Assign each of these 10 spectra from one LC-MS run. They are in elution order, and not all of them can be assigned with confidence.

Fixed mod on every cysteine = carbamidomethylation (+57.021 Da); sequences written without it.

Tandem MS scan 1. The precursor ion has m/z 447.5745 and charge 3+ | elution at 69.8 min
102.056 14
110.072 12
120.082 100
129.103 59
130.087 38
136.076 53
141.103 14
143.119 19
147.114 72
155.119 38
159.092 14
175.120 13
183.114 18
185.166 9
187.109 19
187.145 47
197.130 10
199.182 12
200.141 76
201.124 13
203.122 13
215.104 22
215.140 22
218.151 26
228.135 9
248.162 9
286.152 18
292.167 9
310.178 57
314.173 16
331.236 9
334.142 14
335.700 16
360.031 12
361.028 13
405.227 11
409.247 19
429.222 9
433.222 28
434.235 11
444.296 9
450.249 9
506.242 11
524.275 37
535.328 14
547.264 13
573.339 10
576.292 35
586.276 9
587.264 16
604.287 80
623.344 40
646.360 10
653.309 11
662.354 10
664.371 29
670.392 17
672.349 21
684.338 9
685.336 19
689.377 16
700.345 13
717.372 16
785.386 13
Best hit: REFNGLVDVYK as its M+1 isotope
How sure: high, 99%
Chemical formula: C61H94N16O18; Matched intensity: 55%
Annotation: 120.082 -> F immonium, 604.287 -> b5, 147.114 -> y1, 129.103 -> y1-H2O, 310.178 -> y2, 136.076 -> Y immonium, 623.344 -> y5, 130.087 -> y1-NH3, 524.275 -> y4, 576.292 -> a5, 433.222 -> b3, 215.104 -> internal VD, 409.247 -> y3, 187.109 -> internal VD-CO, 286.152 -> b2, 314.173 -> internal VDV, 689.377 -> a6, 587.264 -> b5-NH3, 717.372 -> b6, 102.056 -> E immonium, 547.264 -> b4, 700.345 -> b6-NH3, 405.227 -> a3, 586.276 -> b5-H2O, 292.167 -> y2-H2O

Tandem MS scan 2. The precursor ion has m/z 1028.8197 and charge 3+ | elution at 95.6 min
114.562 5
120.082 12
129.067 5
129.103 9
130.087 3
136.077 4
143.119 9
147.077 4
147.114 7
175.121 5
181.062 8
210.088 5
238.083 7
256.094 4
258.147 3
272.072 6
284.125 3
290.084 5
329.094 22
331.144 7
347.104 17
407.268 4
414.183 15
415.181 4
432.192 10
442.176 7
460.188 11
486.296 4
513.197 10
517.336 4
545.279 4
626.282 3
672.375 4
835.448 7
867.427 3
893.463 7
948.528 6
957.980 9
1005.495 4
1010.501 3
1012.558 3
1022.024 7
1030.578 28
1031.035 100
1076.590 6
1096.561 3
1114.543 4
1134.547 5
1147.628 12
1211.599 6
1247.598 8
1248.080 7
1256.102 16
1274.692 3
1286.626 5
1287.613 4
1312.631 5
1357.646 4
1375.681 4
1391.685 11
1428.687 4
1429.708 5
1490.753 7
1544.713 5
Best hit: ECGILPADNDITNNQAAYEKENSEFIK as its M+1 isotope
How sure: fairly high, 90%
Chemical formula: C131H203N35O49S; Matched intensity: 35%
Annotation: 329.094 -> b3-H2O, 347.104 -> b3, 1256.102 -> y22++, 120.082 -> F immonium, 460.188 -> b4, 432.192 -> a4, 513.197 -> internal PADND, 129.103 -> y1-H2O, 1247.598 -> y22-NH3++, 147.114 -> y1, 331.144 -> internal CGI, 442.176 -> b4-H2O, 272.072 -> b2-H2O, 290.084 -> b2, 1312.631 -> y23++, 1286.626 -> y10, 1357.646 -> y11, 136.077 -> Y immonium, 407.268 -> y3, 1114.543 -> y19++, 1428.687 -> y12, 626.282 -> internal PADNDI, 284.125 -> internal PAD, 130.087 -> y1-NH3

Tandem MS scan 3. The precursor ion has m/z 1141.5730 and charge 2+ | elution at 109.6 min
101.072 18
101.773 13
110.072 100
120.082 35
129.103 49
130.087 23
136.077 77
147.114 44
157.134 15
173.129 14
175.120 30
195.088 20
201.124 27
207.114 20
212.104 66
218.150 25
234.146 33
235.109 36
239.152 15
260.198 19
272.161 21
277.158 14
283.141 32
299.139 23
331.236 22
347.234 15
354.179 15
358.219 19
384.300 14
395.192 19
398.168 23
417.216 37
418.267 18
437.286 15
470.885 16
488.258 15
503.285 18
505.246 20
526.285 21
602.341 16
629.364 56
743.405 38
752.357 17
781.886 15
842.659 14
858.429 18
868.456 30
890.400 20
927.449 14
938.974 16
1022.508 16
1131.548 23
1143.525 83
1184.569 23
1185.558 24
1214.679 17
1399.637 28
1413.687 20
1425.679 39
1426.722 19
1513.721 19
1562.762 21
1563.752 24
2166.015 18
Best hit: LSLGPNADLSQYYDNPNALSK as its M+2 isotope
How sure: fairly high, 95%
Chemical formula: C100H154N26O35; Matched intensity: 34%
Annotation: 136.077 -> Y immonium, 629.364 -> y6, 129.103 -> y1-H2O, 147.114 -> y1, 743.405 -> y7, 234.146 -> y2, 283.141 -> internal PNA, 1399.637 -> y12, 201.124 -> b2, 1184.569 -> y10, 130.087 -> y1-NH3, 398.168 -> internal PNAD, 1131.548 -> parent-H2O++, 272.161 -> internal ALS, 858.429 -> y8, 101.072 -> Q immonium, 418.267 -> y4, 347.234 -> y3, 173.129 -> a2

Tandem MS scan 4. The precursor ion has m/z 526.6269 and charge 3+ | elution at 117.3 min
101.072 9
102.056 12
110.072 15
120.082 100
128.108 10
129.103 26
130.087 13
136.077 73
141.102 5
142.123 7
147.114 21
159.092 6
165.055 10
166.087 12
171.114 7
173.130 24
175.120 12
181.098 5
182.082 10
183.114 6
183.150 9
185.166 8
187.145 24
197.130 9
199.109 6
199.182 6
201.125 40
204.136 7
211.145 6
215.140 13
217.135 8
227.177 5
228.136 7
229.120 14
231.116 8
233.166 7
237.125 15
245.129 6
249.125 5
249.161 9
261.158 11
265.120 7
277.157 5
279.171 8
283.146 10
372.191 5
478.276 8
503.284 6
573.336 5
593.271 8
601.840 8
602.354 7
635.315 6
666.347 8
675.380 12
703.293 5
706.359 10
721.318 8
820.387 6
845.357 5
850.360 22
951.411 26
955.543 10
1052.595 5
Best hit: ITYFPPFSLHGIGK as its M+1 isotope
How sure: medium, 70%
Runners-up: other (very low, 30%)
Annotation: 120.082 -> F immonium, 136.077 -> Y immonium, 129.103 -> y1-H2O, 187.145 -> a2, 147.114 -> y1, 110.072 -> H immonium, 215.140 -> b2, 130.087 -> y1-NH3, 955.543 -> y9, 197.130 -> b2-H2O, 478.276 -> y9++, 204.136 -> y2, 228.136 -> internal GIG, 1052.595 -> y10

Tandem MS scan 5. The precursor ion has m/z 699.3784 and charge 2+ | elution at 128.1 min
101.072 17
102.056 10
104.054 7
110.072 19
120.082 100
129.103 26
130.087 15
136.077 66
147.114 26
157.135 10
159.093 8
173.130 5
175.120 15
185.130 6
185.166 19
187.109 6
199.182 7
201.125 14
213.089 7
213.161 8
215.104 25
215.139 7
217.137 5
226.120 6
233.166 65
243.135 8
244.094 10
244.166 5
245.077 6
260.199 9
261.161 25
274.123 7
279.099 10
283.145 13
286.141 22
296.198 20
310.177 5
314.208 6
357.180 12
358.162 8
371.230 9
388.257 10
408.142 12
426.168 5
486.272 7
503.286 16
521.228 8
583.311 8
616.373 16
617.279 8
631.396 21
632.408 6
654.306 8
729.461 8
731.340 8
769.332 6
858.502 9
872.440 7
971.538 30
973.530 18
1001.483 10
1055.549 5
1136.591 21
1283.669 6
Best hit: IFYDEIIDQIK as its M+1 isotope
How sure: high, 99%
Chemical formula: C66H101N13O20; Matched intensity: 60%
Annotation: 120.082 -> F immonium, 136.077 -> Y immonium, 233.166 -> a2, 147.114 -> y1, 129.103 -> y1-H2O, 261.161 -> b2, 1136.591 -> y9, 973.530 -> y8, 101.072 -> Q immonium, 616.373 -> y5, 503.286 -> y4, 130.087 -> y1-NH3, 408.142 -> internal YDE, 357.180 -> internal IDQ, 244.094 -> internal DQ, 279.099 -> internal YD, 388.257 -> y3, 102.056 -> E immonium, 858.502 -> y7, 260.199 -> y2, 371.230 -> y3-NH3, 358.162 -> internal DEI, 729.461 -> y6, 243.135 -> internal EI, 521.228 -> internal YDEI, 215.139 -> internal EI-CO, 245.077 -> internal DE, 1283.669 -> y10, 426.168 -> internal FYD

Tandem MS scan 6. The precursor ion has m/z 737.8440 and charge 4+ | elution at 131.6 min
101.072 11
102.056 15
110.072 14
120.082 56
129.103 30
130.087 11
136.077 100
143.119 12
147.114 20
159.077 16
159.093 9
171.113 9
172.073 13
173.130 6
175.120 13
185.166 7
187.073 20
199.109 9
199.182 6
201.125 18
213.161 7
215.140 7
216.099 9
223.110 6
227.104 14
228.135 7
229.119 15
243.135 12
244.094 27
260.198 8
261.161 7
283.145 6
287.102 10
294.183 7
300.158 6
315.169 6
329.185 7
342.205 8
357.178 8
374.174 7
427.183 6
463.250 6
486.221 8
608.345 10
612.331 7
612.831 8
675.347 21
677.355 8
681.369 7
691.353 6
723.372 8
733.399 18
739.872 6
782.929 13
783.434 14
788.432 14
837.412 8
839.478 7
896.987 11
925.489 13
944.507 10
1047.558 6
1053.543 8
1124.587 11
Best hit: DAGLEPEFYSYYETSKNDLDYANLK as its M+3 isotope
How sure: fairly high, 90%
Chemical formula: C133H189N29O47; Matched intensity: 47%
Annotation: 136.077 -> Y immonium, 120.082 -> F immonium, 129.103 -> y1-H2O, 244.094 -> b3, 187.073 -> b2, 147.114 -> y1, 159.077 -> a2, 102.056 -> E immonium, 130.087 -> y1-NH3, 608.345 -> y5, 216.099 -> a3, 486.221 -> b5, 357.178 -> b4, 837.412 -> y14++, 723.372 -> y6, 260.198 -> y2, 329.185 -> a4, 374.174 -> internal PEF, 691.353 -> y12++, 300.158 -> internal GLE

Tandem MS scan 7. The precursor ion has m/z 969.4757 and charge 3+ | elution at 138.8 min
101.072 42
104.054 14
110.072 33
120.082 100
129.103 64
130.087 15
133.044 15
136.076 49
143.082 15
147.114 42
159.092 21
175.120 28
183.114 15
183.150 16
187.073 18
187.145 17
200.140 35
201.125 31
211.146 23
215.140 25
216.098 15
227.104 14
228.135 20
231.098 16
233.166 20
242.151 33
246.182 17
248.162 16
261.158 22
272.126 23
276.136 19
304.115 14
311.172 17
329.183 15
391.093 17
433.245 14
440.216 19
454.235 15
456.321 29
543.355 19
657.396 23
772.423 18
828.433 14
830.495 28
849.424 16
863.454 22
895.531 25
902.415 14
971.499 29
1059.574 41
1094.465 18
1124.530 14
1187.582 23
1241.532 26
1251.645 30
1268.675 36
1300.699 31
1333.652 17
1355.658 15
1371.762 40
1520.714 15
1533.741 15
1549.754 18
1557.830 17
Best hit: ADADELLHDNFITECDDVSSLSPLVK as its M+3 isotope
How sure: fairly high, 85%
Runners-up: other (very low, 15%)
Chemical formula: C124H195N31O47S; Matched intensity: 30%
Annotation: 120.082 -> F immonium, 129.103 -> y1-H2O, 147.114 -> y1, 110.072 -> H immonium, 456.321 -> y4, 830.495 -> y8, 1241.532 -> b11, 543.355 -> y5, 187.073 -> b2, 1549.754 -> y14, 1094.465 -> b10, 391.093 -> internal CDD, 246.182 -> y2, 133.044 -> C(cam) immonium, 130.087 -> y1-NH3

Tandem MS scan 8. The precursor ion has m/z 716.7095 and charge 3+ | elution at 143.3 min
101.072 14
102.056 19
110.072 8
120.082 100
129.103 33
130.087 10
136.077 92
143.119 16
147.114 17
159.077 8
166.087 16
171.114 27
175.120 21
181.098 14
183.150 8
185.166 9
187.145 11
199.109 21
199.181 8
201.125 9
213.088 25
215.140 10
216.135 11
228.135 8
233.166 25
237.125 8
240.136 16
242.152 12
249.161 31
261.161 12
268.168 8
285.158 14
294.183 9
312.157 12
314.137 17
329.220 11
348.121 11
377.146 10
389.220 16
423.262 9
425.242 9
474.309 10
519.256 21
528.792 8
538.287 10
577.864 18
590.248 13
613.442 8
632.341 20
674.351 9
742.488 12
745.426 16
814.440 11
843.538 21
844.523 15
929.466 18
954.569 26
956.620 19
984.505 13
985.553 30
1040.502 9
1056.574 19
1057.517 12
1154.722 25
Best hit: FIAGIPTDFEPDVLINNSGK as its M+1 isotope
How sure: fairly high, 90%
Chemical formula: C98H151N23O31; Matched intensity: 35%
Annotation: 120.082 -> F immonium, 129.103 -> y1-H2O, 233.166 -> a2, 519.256 -> y5, 632.341 -> y6, 102.056 -> E immonium, 1056.574 -> y10, 314.137 -> internal PTD, 147.114 -> y1, 389.220 -> b4, 745.426 -> y7, 590.248 -> internal PTDFE, 261.161 -> b2, 312.157 -> internal PDV, 242.152 -> internal IAG, 130.087 -> y1-NH3, 425.242 -> internal PDVL, 268.168 -> internal GIP, 528.792 -> y10++

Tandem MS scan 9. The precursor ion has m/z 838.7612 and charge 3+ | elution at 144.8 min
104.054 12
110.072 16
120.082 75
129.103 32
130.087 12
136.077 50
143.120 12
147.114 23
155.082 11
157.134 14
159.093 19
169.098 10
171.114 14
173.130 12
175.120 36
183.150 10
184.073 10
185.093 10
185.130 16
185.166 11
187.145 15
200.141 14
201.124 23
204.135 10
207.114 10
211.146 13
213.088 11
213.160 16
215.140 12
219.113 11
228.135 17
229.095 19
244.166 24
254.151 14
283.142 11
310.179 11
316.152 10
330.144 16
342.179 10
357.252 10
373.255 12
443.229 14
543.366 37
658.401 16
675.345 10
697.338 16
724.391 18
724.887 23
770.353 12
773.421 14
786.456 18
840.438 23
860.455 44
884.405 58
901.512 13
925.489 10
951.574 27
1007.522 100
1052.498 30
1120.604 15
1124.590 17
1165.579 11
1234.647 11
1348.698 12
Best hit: IPDSLEDNPAINNIFSDDGIVVR as its M+1 isotope
How sure: high, 99%
Chemical formula: C109H173N29O39; Matched intensity: 57%
Annotation: 1007.522 -> y9, 120.082 -> F immonium, 884.405 -> b8, 860.455 -> y8, 543.366 -> y5, 175.120 -> y1, 1052.498 -> b10, 201.124 -> internal SL, 229.095 -> internal NN, 228.135 -> internal IN, 185.130 -> internal AI, 213.160 -> internal IV, 1120.604 -> y10, 773.421 -> y7, 171.114 -> internal GI, 200.141 -> internal IN-CO, 157.134 -> internal AI-CO, 211.146 -> b2, 1348.698 -> y12, 173.130 -> internal SL-CO, 373.255 -> y3, 143.120 -> internal GI-CO, 1234.647 -> y11, 283.142 -> internal NPA, 213.088 -> internal PD, 1165.579 -> b11, 185.166 -> internal IV-CO, 185.093 -> internal PD-CO, 169.098 -> internal PA, 183.150 -> a2, 342.179 -> internal INN, 316.152 -> internal DSL

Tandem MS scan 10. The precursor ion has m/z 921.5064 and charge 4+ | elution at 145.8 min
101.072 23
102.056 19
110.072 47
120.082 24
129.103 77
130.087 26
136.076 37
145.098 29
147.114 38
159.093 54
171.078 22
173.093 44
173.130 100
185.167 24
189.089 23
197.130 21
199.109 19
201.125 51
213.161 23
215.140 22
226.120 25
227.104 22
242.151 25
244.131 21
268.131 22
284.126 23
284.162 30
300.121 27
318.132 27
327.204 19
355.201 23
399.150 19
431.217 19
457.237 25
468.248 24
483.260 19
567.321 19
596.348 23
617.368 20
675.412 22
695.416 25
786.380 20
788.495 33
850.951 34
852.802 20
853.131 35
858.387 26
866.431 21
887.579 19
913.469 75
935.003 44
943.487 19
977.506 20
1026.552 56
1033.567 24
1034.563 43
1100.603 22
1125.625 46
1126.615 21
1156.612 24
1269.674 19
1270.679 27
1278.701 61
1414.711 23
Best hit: STEIKPQELVPSTASQNLLNDKWDVVLSNTLIK as its M+2 isotope
How sure: fairly high, 90%
Chemical formula: C163H270N42O54; Matched intensity: 44%
Annotation: 129.103 -> y1-H2O, 913.469 -> b8, 1278.701 -> y23++, 1026.552 -> b9, 159.093 -> W immonium, 1125.625 -> b10, 147.114 -> y1, 853.131 -> y23+++ iso1, 788.495 -> y7, 284.162 -> internal VPS, 300.121 -> b3-H2O, 318.132 -> b3, 130.087 -> y1-NH3, 457.237 -> b8++, 468.248 -> internal PQEL, 189.089 -> b2, 101.072 -> Q immonium, 1100.603 -> y19++, 675.412 -> y6, 171.078 -> b2-H2O, 852.802 -> y23+++, 431.217 -> b4, 102.056 -> E immonium, 483.260 -> internal KPQE, 567.321 -> internal PQELV

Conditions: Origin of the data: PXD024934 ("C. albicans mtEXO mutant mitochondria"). The sample derives from Candida albicans. Conditions of this sample: material: isolated mitochondria; extract: FASP trypsin digest. The digest was prepared with trypsin. Acquisition details: instrument LTQ Orbitrap Elite, fragmentation HCD.